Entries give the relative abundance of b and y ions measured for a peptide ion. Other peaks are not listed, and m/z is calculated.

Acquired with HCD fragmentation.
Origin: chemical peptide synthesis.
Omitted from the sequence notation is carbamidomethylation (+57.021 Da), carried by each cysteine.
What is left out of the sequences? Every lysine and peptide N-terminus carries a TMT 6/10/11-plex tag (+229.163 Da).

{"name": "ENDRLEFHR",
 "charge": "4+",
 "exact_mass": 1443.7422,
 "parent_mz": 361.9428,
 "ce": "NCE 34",
 "productMz": [156.593, 175.119, 230.127, 286.496, 312.178, 351.190, 359.213, 372.696, 424.217, 429.238, 459.246, 473.256, 493.759, 543.776, 567.293, 588.289, 701.373],
 "rel_int": [30, 79, 21, 4, 82, 6, 27, 100, 1, 28, 26, 9, 61, 10, 6, 24, 3],
 "ion": ["y2++", "y1", "y3++", "y6+++", "y2", "y5++", "b1", "b4++", "b8+++", "b5++", "y3", "b2", "b6++", "y8++", "b7++", "y4", "y5"]}

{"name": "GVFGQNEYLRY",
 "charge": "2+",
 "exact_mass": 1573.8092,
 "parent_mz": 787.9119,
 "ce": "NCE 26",
 "productMz": [287.192, 338.182, 386.260, 451.266, 533.328, 590.350, 614.330, 697.375, 718.409, 743.372, 832.451, 857.415, 961.494, 985.474, 1042.495, 1124.557, 1189.564, 1237.641, 1288.632],
 "rel_int": [25, 9, 56, 7, 34, 14, 46, 98, 29, 11, 18, 10, 100, 7, 37, 35, 58, 22, 8],
 "ion": ["b1", "y2", "b2", "y3", "b3", "b4", "y4", "b10++", "b5", "y5", "b6", "y6", "b7", "y7", "y8", "b8", "y9", "b9", "y10"]}

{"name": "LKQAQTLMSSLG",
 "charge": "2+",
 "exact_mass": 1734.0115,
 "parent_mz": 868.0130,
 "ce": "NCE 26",
 "productMz": [189.123, 343.254, 494.228, 564.861, 621.403, 686.923, 700.512, 730.439, 773.955, 830.497, 899.608, 1027.666, 1128.714, 1241.798],
 "rel_int": [4, 3, 4, 18, 58, 79, 4, 77, 100, 85, 4, 5, 5, 6],
 "ion": ["y2", "b1", "y5", "b6++", "b7++", "b8++", "b2", "b9++", "b10++", "b11++", "b4", "b5", "b6", "b7"]}

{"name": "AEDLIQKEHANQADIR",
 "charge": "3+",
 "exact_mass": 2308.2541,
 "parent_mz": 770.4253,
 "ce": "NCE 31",
 "productMz": [175.119, 288.203, 301.207, 430.250, 545.277, 628.884, 658.361, 693.406, 705.886, 761.935, 769.915, 797.454, 826.458, 854.475, 883.000, 918.504, 924.465, 940.513, 954.023, 1011.536, 1068.078],
 "rel_int": [6, 37, 2, 1, 6, 2, 2, 5, 6, 11, 100, 2, 1, 2, 5, 2, 3, 1, 1, 48, 4],
 "ion": ["y1", "y2", "b1", "b2", "b3", "b7++", "b4", "b8++", "y10++", "b9++", "y11++", "b10++", "y12++", "b11++", "y13++", "b12++", "y8", "y14++", "b13++", "b14++", "b15++"]}

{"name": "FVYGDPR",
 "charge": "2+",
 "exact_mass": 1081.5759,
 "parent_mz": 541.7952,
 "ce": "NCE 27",
 "productMz": [175.119, 272.172, 377.239, 476.307, 811.419],
 "rel_int": [2, 100, 1, 1, 41],
 "ion": ["y1", "y2", "b1", "b2", "b5"]}

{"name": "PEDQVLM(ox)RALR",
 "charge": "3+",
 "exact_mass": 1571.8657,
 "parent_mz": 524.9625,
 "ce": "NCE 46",
 "productMz": [175.119, 258.174, 288.203, 359.240, 388.234, 456.266, 515.341, 571.292, 699.351, 798.419, 911.504],
 "rel_int": [68, 6, 8, 19, 3, 29, 2, 100, 53, 16, 4],
 "ion": ["y1", "y4++", "y2", "y3", "y6++", "b2", "y4", "b3", "b4", "b5", "b6"]}

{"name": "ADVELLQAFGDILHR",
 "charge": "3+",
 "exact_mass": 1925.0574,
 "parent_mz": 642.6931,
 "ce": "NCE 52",
 "productMz": [175.119, 301.207, 312.178, 416.234, 425.262, 515.303, 538.346, 644.345, 653.373, 710.394, 757.429, 857.463, 870.513, 928.500],
 "rel_int": [31, 10, 9, 91, 6, 39, 17, 100, 2, 6, 22, 3, 3, 2],
 "ion": ["y1", "b1", "y2", "b2", "y3", "b3", "y4", "b4", "y5", "y6", "b5", "y7", "b6", "y8"]}

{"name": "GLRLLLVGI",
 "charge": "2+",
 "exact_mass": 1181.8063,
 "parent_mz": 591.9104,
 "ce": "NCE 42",
 "productMz": [132.102, 189.123, 287.192, 288.192, 335.234, 391.776, 392.276, 400.276, 448.318, 448.818, 497.852, 514.360, 526.363, 556.377, 627.444, 669.461, 782.545, 783.545, 895.629, 896.629, 994.697, 1051.719],
 "rel_int": [28, 52, 8, 11, 21, 84, 28, 18, 100, 41, 48, 21, 26, 10, 8, 8, 30, 11, 43, 18, 7, 5],
 "ion": ["y1", "y2", "b1", "y3", "b4++", "b5++", "y7++", "b2", "b6++", "y8++", "b7++", "y5", "b8++", "b3", "y6", "b4", "b5", "y7", "b6", "y8", "b7", "b8"]}

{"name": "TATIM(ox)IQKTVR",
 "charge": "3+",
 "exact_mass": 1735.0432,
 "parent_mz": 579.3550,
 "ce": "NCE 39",
 "productMz": [175.119, 274.187, 331.218, 402.255, 487.321, 503.303, 616.387, 617.381, 763.422, 860.552],
 "rel_int": [100, 9, 27, 18, 9, 55, 36, 9, 18, 9],
 "ion": ["y1", "y2", "b1", "b2", "y6++", "b3", "b4", "y8++", "b5", "y5"]}

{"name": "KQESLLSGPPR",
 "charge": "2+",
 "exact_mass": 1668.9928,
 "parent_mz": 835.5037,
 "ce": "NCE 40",
 "productMz": [175.119, 272.172, 369.224, 426.246, 513.278, 522.826, 579.368, 587.428, 622.884, 651.395, 699.922, 715.487, 739.446, 826.478, 844.529, 931.561, 1044.645, 1083.579, 1157.729, 1244.761, 1301.783, 1495.888],
 "rel_int": [72, 16, 62, 46, 39, 100, 72, 55, 46, 81, 18, 32, 30, 99, 45, 53, 49, 32, 19, 12, 20, 27],
 "ion": ["y1", "y2", "y3", "y4", "y5", "b5++", "b6++", "b1", "b7++", "b8++", "b9++", "b2", "y7", "y8", "b3", "b4", "b5", "y10", "b6", "b7", "b8", "b10"]}